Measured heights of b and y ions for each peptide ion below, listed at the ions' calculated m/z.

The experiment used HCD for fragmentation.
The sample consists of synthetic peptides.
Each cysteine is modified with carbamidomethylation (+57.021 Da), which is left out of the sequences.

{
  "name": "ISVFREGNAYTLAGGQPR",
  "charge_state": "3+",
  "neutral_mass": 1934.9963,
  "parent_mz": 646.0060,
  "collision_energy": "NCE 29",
  "mzs": [175.119,201.123,272.172,293.159,300.192,349.701,400.230,452.238,457.252,487.756,514.273,569.288,574.296,585.310,603.361,619.812,676.354,698.394,740.383,789.425,799.442,818.913,868.447,903.468,911.963,962.505,974.505,1137.569,1238.616,1351.700],
  "intensities": [60,110,80,20,10,30,30,40,120,70,930,40,30,1000,20,160,20,340,20,20,340,70,130,150,130,70,280,120,110,20],
  "assignment": ["y1","b2","y2","y6 2+","b3","y7 2+","y3","b8 2+","y4","b9 2+","y5","b10 2+","y11 2+","y6","b5","b11 2+","b12 2+","y7","b14 2+","b7","y8","y15 2+","y16 2+","b8","y17 2+","y9","b9","b10","b11","b12"]
}

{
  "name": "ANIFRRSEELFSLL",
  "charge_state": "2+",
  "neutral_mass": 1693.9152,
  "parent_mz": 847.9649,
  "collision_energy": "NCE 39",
  "mzs": [132.102,186.087,245.186,299.171,423.241,487.762,552.283,602.341,608.825,682.359,725.875,755.425,758.442,782.418,1093.589,1396.758],
  "intensities": [82,616,288,247,41,397,1000,82,274,356,548,55,82,151,68,110],
  "assignment": ["y1","b2","y2","b3","b7 2+","b8 2+","b9 2+","b5","b10 2+","b11 2+","b12 2+","y12 2+","b6","b13 2+","y9","y11"]
}

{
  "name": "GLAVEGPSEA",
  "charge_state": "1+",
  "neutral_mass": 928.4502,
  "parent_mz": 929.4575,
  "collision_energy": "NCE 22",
  "mzs": [242.150,306.130,341.218,403.182,460.204,470.261,527.282,589.246,624.335,688.315,711.367,759.352,840.410],
  "intensities": [40,10,60,530,1000,130,180,740,40,280,130,150,610],
  "assignment": ["b3","y3","b4","y4","y5","b5","b6","y6","b7","y7","b8","y8","b9"]
}